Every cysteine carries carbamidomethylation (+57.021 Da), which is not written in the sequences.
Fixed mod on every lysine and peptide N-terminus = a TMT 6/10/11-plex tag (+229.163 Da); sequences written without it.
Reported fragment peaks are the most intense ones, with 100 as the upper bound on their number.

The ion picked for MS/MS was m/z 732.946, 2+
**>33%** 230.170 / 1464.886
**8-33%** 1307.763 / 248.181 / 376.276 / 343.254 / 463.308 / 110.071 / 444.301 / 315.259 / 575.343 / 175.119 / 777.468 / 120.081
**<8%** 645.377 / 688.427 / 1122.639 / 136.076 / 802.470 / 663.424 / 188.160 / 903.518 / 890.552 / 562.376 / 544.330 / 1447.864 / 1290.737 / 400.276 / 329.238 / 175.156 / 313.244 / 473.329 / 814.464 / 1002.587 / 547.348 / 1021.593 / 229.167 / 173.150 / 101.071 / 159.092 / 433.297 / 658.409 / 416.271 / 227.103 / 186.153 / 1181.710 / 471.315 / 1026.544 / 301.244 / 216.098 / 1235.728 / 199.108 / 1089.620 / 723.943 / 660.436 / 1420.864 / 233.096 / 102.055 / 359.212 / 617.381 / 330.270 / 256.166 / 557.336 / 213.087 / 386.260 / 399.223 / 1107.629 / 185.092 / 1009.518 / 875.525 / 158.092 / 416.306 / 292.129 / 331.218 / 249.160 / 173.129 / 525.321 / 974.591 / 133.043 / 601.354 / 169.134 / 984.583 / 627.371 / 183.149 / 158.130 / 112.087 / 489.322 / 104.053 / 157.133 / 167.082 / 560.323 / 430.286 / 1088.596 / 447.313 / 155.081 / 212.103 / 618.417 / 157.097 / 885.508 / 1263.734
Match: LTMLNTVSK (confidence 0.99)
PTMs: only the fixed ones
Elemental formula: C59[13C]8H119N13[15N]2O18S
Explained intensity: 58%
Cleavages seen: 8 of 8
Protein: Endophilin-A2 (SH3GL1, Q99961)
Protein's organism: Homo sapiens
Stretches of unproven order: none
Peak assignments: 376.276 is y1, 463.308 is y2, 562.376 is y3, 663.424 is y4, 777.468 is y5, 890.552 is y6, 1021.593 is y7, 1122.639 is y8, 343.254 is b1, 444.301 is b2, 575.343 is b3, 688.427 is b4, 802.470 is b5, 903.518 is b6, 1002.587 is b7, 1089.620 is b8, 557.336 is b3-H2O, 885.508 is b6-H2O, 984.583 is b7-H2O, 315.259 is a1, 416.306 is a2, 547.348 is a3, 660.436 is a4, 875.525 is a6, 974.591 is a7, 723.943 is prec-H2O^2, 1464.886 is prec, 104.053 is imm. M, 230.170 is cleaved tag

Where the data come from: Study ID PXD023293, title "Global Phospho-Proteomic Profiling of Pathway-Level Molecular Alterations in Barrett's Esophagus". Source organism: Homo sapiens. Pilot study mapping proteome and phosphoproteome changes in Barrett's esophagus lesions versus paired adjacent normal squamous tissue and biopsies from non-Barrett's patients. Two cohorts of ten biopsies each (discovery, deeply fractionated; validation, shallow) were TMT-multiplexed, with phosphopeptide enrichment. Conditions of this sample: material: esophageal biopsy; multiplexed: Barrett's esophagus, paired adjacent normal and non-Barrett's control biopsies. The proteins were cleaved with trypsin. MS instrument: Q Exactive HF-X. The software merged each recognised isotope cluster into one peak at charge 1.